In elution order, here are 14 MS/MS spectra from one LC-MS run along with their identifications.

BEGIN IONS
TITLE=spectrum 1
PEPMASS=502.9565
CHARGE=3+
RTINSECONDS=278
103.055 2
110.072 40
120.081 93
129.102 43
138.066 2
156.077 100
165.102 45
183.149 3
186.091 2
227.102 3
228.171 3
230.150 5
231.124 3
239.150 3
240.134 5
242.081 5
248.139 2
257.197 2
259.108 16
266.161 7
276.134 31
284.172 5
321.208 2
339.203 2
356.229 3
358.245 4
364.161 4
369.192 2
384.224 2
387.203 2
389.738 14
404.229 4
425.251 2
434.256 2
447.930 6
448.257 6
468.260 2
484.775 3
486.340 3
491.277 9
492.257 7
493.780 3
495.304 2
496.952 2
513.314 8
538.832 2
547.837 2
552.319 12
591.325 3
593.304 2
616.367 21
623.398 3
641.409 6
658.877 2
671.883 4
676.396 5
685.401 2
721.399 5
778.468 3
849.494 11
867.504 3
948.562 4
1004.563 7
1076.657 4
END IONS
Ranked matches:
* FQKVPEHKTKKH: 99%
Marked peaks: y1 = 156.08, y2 = 284.17, y4 = 513.31, y5 = 641.41, y5^2 = 321.21, y6 = 778.47, y6^2 = 389.74, y8 = 1004.56, y9^2 = 552.32, y10^2 = 616.37, b2 = 276.13, b3 = 404.23, b11^2 = 676.40, y1-H2O = 138.07, y2-H2O = 266.16, y4-H2O = 495.30, y5-H2O = 623.40, y8-H2O^2 = 493.78, y11-NH3^2 = 671.88, b2-NH3 = 259.11, b3-NH3 = 387.20, a2 = 248.14, p-H2O^3 = 496.95, internal-PE = 227.10, internal-KV = 228.17, internal-KT = 230.15, internal-KK = 257.20, internal-QKV = 356.23, internal-KTK = 358.25, internal-PEH = 364.16, internal-KTKK = 486.34, internal-PEHK = 492.26, internal-PEHKT = 593.30, internal-PEHKTK = 721.40, immonium H = 110.07, immonium F = 120.08

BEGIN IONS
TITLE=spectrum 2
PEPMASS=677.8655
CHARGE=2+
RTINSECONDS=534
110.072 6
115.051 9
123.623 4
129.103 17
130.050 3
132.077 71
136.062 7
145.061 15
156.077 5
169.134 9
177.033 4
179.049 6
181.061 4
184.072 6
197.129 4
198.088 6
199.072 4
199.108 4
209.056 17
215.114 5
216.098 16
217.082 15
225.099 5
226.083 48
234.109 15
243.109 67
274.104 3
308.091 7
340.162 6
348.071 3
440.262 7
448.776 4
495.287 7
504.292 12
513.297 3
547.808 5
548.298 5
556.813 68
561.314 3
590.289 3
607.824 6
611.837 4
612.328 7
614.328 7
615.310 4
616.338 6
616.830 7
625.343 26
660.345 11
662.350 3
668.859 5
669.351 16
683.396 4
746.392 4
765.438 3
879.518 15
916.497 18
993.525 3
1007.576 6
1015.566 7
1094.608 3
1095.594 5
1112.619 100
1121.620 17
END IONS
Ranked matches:
* NQPVGLRGGGGKQS: 99%
Marked peaks: y2 = 234.11, y7 = 590.29, y8 = 746.39, y10 = 916.50, y11 = 1015.57, y12 = 1112.62, y12^2 = 556.81, b2 = 243.11, b3 = 340.16, b7 = 765.44, b11 = 993.53, b12 = 1121.62, b12^2 = 561.31, b13^2 = 625.34, y2-H2O = 216.10, y2-NH3 = 217.08, y12-H2O = 1094.61, y12-NH3 = 1095.59, y12-H2O^2 = 547.81, y12-NH3^2 = 548.30, y13-H2O^2 = 611.84, y13-NH3^2 = 612.33, b2-H2O = 225.10, b2-NH3 = 226.08, b13-H2O^2 = 616.34, b13-NH3^2 = 616.83, a2 = 215.11, p-H2O^2 = 668.86, p-NH3^2 = 669.35, internal-GG = 115.05, internal-PV-CO = 169.13, internal-PV = 197.13

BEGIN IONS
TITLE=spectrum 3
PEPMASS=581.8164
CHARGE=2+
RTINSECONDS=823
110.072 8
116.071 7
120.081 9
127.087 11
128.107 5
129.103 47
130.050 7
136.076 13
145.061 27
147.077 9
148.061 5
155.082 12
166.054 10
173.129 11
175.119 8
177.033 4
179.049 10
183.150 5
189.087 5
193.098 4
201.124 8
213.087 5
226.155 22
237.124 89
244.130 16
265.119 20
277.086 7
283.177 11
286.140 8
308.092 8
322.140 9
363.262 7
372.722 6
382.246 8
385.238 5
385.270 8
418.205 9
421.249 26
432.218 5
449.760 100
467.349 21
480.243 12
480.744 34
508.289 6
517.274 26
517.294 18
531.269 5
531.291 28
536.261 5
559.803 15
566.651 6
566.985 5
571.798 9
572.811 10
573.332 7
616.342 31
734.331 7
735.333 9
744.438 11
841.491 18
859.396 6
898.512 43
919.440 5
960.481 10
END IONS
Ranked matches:
* TYGPKVVRNE: 99%
Marked peaks: y1 = 148.06, y3 = 418.21, y4 = 517.27, y5 = 616.34, y6 = 744.44, y6^2 = 372.72, y7 = 841.49, y7^2 = 421.25, y8 = 898.51, y8^2 = 449.76, y9^2 = 531.29, b2 = 265.12, b3 = 322.14, b9^2 = 508.29, y1-H2O = 130.05, a2 = 237.12, p-H2O^2 = 572.81, internal-GP-CO = 127.09, internal-GP = 155.08, internal-PK = 226.16, internal-GPK = 283.18, internal-GPKV = 382.25, immonium Y = 136.08

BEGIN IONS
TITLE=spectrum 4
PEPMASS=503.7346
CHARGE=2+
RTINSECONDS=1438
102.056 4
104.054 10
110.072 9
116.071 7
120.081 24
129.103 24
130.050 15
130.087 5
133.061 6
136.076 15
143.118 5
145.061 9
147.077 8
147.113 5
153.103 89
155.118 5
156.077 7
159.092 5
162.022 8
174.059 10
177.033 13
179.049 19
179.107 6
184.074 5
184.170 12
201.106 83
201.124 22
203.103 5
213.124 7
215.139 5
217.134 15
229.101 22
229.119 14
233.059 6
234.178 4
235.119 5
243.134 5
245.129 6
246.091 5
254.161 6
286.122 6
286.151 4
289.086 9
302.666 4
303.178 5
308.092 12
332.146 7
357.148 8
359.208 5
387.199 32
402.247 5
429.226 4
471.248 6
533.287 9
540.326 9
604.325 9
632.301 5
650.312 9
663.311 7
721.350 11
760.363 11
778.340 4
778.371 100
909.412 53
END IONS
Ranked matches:
* PMGGMMVRQ: 99%
Marked peaks: y1 = 147.08, y2 = 303.18, y3 = 402.25, y4 = 533.29, y6 = 721.35, y7 = 778.37, y8 = 909.41, b2 = 229.10, b3 = 286.12, y1-NH3 = 130.05, y2-NH3 = 286.15, a2 = 201.11, internal-MGG = 246.09, immonium M = 104.05

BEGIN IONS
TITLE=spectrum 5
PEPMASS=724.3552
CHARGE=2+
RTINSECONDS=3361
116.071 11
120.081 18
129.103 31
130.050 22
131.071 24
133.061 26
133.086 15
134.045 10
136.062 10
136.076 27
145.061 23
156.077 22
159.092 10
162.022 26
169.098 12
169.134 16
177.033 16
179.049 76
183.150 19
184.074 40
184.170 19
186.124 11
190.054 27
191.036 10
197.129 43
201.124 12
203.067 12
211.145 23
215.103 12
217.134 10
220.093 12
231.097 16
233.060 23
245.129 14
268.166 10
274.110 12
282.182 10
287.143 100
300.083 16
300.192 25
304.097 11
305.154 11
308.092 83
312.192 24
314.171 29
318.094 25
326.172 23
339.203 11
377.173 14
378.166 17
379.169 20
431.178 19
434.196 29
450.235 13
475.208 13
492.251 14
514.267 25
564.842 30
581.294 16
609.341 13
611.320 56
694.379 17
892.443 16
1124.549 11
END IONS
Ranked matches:
* APVAAEPFLSGTSSN: 90%
Marked peaks: y1 = 133.06, y2 = 220.09, b2 = 169.10, b3 = 268.17, b4 = 339.20, y2-NH3 = 203.07, immonium F = 120.08

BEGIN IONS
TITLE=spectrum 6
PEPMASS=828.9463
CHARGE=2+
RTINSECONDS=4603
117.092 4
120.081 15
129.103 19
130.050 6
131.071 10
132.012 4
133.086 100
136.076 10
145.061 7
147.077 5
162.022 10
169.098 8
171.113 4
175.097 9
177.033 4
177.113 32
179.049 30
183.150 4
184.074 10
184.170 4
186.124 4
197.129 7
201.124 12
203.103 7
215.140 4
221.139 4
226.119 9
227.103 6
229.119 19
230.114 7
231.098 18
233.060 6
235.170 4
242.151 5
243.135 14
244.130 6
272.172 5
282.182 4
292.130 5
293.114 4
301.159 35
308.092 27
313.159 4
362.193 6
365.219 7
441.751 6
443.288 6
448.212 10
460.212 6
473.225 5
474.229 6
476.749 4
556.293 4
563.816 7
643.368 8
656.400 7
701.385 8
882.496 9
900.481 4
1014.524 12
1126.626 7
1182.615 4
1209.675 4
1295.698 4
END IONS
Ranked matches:
* KDISSAVQANPALTEL: 90%
Marked peaks: y3 = 362.19, y6 = 643.37, b2 = 244.13, b7 = 701.39, b9 = 900.48, b10 = 1014.52, b11^2 = 556.29, b12 = 1182.62, b13 = 1295.70, y2-H2O = 243.14, b2-H2O = 226.12, b2-NH3 = 227.10

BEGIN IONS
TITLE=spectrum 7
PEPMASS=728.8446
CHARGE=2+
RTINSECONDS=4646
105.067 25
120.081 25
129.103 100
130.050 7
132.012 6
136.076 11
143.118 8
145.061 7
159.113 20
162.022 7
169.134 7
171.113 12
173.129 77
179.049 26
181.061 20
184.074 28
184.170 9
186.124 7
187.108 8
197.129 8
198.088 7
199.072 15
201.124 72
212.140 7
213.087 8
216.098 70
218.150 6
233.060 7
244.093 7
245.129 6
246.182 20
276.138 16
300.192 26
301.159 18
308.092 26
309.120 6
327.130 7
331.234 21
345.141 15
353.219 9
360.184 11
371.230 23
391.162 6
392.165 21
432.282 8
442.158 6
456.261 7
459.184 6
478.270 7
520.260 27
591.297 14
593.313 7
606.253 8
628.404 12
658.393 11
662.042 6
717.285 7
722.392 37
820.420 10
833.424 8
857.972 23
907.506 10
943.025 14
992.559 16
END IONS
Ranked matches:
* SQENFEPFM(+15.99)KAI: 99%
Marked peaks: y3 = 331.23, y4 = 478.27, y6 = 722.39, b2 = 216.10, b3 = 345.14, b4 = 459.18, b5 = 606.25, y6-CH4SO = 658.39, y7-H2O = 833.42, b2-H2O = 198.09, b2-NH3 = 199.07, b3-H2O = 327.13, b4-NH3 = 442.16, b6-H2O = 717.29, internal-ENF = 391.16, internal-PFM(+15.99) = 392.17, internal-PFM(+15.99)K = 520.26, internal-PFM(+15.99)KA = 591.30, immonium F = 120.08
Likely co-fragmented peptide: TVVAVGSGGKGKSGEIEPVSVKV, 3+, precursor 728.75. Ions: b2 = 201.12, y2 = 246.18, b3 = 300.19, b4 = 371.23, y4 = 432.28, y6 = 628.40

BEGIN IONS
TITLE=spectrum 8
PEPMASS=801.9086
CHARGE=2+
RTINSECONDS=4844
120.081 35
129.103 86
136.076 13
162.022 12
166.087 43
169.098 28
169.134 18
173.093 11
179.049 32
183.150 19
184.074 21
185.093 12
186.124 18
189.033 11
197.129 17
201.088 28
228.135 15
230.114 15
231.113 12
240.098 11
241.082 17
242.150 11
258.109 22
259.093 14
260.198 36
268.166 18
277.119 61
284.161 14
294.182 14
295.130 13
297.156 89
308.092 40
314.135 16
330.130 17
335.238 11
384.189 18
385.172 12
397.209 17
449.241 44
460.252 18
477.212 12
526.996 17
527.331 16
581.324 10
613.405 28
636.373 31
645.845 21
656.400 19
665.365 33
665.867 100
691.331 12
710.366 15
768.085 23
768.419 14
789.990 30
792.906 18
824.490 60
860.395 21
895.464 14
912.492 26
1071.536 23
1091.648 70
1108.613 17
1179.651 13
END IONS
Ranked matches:
* QELQGRLSPVAEEF: 90%
Marked peaks: y1 = 166.09, y2 = 295.13, y6 = 691.33, b2 = 258.11, b8 = 912.49, b10 = 1108.61, b11 = 1179.65, y2-H2O = 277.12, b2-H2O = 240.10, b2-NH3 = 241.08, b8-NH3 = 895.46, b11-H2O^2 = 581.32, b12-H2O^2 = 645.85, b13-H2O^2 = 710.37, a2 = 230.11, p-H2O^2 = 792.91, internal-PVA = 268.17, internal-SPV = 284.16, internal-AEE = 330.13, internal-PVAE = 397.21, immonium F = 120.08

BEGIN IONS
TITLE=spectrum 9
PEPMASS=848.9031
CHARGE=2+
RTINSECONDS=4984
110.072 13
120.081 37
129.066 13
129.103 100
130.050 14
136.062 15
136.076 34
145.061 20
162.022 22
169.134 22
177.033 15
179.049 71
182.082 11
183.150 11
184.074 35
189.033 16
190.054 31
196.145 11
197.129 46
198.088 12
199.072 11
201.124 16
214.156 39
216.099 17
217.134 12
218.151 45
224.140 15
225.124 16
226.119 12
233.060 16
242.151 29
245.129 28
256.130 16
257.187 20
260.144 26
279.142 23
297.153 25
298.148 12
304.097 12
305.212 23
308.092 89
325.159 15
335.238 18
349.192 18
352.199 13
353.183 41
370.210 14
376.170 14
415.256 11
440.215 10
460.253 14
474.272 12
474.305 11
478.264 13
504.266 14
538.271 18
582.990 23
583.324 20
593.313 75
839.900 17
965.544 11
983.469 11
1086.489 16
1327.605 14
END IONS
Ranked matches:
* QLQSQENFEPFMKA: 90%
Marked peaks: y2 = 218.15, y3 = 349.19, y5 = 593.31, y8 = 983.47, y11 = 1327.61, b2 = 242.15, b3 = 370.21, y2-NH3 = 201.12, b2-H2O = 224.14, b2-NH3 = 225.12, b3-H2O = 352.20, b3-NH3 = 353.18, b4-NH3 = 440.22, b9-H2O = 1086.49, a2 = 214.16, p-H2O^2 = 839.90, internal-PFM = 376.17, internal-PFMK = 504.27, immonium F = 120.08

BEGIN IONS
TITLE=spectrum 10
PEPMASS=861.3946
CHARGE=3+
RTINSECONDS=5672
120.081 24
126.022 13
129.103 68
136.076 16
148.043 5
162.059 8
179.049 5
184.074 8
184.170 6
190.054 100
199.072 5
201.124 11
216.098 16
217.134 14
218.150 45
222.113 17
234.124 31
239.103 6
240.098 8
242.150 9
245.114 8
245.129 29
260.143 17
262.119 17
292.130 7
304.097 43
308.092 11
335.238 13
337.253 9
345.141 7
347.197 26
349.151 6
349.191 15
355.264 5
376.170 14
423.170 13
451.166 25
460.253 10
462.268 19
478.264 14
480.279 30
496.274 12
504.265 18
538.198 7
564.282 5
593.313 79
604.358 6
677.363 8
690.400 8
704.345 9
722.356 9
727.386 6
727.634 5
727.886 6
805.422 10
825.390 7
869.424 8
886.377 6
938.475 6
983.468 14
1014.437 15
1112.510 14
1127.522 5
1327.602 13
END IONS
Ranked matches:
* (+42.01)-M(+15.99)NFSGKYQLQSQENFEPFMKA: 99%
Marked peaks: y2 = 218.15, y3 = 349.19, y5 = 593.31, y6 = 722.36, y7 = 869.42, y8 = 983.47, y9 = 1112.51, y11 = 1327.60, b1 = 190.05, b2 = 304.10, b3 = 451.17, b4 = 538.20, b7 = 886.38, b8 = 1014.44, b9 = 1127.52, y2-NH3 = 201.12, y6-H2O = 704.35, b2-CH4SO = 240.10, a1 = 162.06, a3 = 423.17, internal-QS = 216.10, internal-PF-CO = 217.13, internal-NF-CO = 234.12, internal-QL = 242.15, internal-PF = 245.13, internal-MK = 260.14, internal-NF = 262.12, internal-YQ = 292.13, internal-SQE = 345.14, internal-NFS = 349.15, internal-PFM = 376.17, internal-PFMK = 504.27, immonium F = 120.08, immonium Y = 136.08

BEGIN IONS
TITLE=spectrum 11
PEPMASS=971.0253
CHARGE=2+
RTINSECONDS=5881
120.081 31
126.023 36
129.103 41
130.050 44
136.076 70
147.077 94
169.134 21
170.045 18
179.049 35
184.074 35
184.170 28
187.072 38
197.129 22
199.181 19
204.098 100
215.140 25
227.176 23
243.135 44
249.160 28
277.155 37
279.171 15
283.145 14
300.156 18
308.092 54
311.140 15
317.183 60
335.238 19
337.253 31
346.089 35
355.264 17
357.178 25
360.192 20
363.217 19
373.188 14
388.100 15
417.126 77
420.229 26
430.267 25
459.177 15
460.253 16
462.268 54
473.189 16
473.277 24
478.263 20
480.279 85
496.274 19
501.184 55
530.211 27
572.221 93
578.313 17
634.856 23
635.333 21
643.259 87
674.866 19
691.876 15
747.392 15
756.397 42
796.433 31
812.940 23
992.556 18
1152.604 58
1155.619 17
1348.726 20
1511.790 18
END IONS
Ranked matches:
* LENPGTIRVGDPVYLLGQ: 90%
Marked peaks: y1 = 147.08, y2 = 204.10, y3 = 317.18, y4 = 430.27, b2 = 243.14, b3 = 357.18, b11 = 1152.60, b13 = 1348.73, b13^2 = 674.87, b14 = 1511.79, b14^2 = 756.40, b15^2 = 812.94, y1-NH3 = 130.05, y2-NH3 = 187.07, y3-NH3 = 300.16, b14-H2O^2 = 747.39, a2 = 215.14, internal-PVY = 360.19, internal-PVYL = 473.28, immonium Y = 136.08

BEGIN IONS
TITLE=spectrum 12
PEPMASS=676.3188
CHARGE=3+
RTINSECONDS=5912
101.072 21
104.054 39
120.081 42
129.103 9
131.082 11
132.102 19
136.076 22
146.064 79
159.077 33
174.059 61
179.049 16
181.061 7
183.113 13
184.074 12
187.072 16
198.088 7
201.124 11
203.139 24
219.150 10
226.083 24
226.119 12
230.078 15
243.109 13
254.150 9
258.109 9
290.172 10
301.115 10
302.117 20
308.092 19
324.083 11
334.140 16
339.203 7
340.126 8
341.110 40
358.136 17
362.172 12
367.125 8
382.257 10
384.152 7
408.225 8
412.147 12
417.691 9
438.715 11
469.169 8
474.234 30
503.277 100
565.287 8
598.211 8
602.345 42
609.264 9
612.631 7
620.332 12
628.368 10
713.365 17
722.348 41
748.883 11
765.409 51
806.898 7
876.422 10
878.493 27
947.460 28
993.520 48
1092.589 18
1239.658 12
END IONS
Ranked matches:
* (+42.01)-MQNDAGEFVDLYVPRKC: 99%
Marked peaks: y4 = 503.28, y5 = 602.35, y6 = 765.41, y7 = 878.49, y8 = 993.52, y9 = 1092.59, y10 = 1239.66, y10^2 = 620.33, y12^2 = 713.37, y13^2 = 748.88, b1 = 174.06, b2 = 302.12, a1 = 146.06, internal-DA-CO = 159.08, internal-DA = 187.07, internal-ND = 230.08, internal-QN = 243.11, internal-AGE = 258.11, internal-NDA = 301.12, internal-GEF = 334.14, internal-QND = 358.14, internal-FVD = 362.17, internal-PRK = 382.26, immonium Q = 101.07, immonium M = 104.05, immonium F = 120.08, immonium Y = 136.08
Likely co-fragmented peptide: AGHLDDLPGALSAL, 2+, precursor 675.36. Ions: y1 = 132.10, y2 = 203.14, y3 = 290.17, b6 = 609.26, y7 = 628.37, b7 = 722.35, b9 = 876.42, b10 = 947.46

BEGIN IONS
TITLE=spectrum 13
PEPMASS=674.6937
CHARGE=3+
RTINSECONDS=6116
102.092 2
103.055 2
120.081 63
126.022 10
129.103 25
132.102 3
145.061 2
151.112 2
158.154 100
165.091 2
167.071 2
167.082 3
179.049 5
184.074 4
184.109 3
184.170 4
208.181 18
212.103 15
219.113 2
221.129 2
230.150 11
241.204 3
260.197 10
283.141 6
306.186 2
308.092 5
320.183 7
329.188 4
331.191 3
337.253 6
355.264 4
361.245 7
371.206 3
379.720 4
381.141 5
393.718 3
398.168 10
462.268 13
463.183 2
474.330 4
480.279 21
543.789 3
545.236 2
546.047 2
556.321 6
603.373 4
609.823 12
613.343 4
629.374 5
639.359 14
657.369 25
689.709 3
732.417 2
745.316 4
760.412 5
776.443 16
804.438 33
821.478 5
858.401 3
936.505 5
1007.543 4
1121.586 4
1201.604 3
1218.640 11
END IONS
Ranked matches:
* ARLSQTFPNADFAEITKL: 99%
Marked peaks: y1 = 132.10, y2 = 260.20, y3 = 361.25, y4 = 474.33, y5 = 603.37, y7 = 821.48, y8 = 936.51, y9 = 1007.54, y10 = 1121.59, y11 = 1218.64, y11^2 = 609.82, b5 = 556.32, b6 = 657.37, b6^2 = 329.19, b7 = 804.44, b10^2 = 543.79, b11 = 1201.60, b6-H2O = 639.36, b6-H2O^2 = 320.18, b7-H2O^2 = 393.72, a6 = 629.37, a7 = 776.44, internal-PNA = 283.14, internal-PNAD = 398.17, internal-DFAE = 463.18, internal-PNADF = 545.24, immonium F = 120.08

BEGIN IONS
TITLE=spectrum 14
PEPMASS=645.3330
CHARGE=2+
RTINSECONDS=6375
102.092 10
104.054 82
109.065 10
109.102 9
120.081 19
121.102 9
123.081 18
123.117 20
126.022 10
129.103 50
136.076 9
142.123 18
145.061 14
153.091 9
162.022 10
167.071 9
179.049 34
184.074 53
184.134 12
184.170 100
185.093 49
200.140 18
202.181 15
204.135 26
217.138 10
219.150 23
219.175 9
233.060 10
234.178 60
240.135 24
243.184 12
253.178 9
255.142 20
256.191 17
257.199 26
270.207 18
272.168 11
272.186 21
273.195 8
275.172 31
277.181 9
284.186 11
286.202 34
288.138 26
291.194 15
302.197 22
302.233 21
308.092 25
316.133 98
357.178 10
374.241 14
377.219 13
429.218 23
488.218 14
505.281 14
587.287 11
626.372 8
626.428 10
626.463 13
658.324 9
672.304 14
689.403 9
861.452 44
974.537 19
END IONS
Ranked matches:
* (+42.01)-AAMLGDAIMVAKG: 99%
Marked peaks: y2 = 204.14, y3 = 275.17, y4 = 374.24, y5 = 505.28, y7 = 689.40, y9 = 861.45, y10 = 974.54, b2 = 185.09, b3 = 316.13, b4 = 429.22, b7 = 672.30, a3 = 288.14, internal-LGDA = 357.18, immonium M = 104.05

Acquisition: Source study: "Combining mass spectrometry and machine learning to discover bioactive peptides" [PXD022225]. Sample: Mus musculus. There was no protease digestion in this experiment. Fragmentation technique: HCD.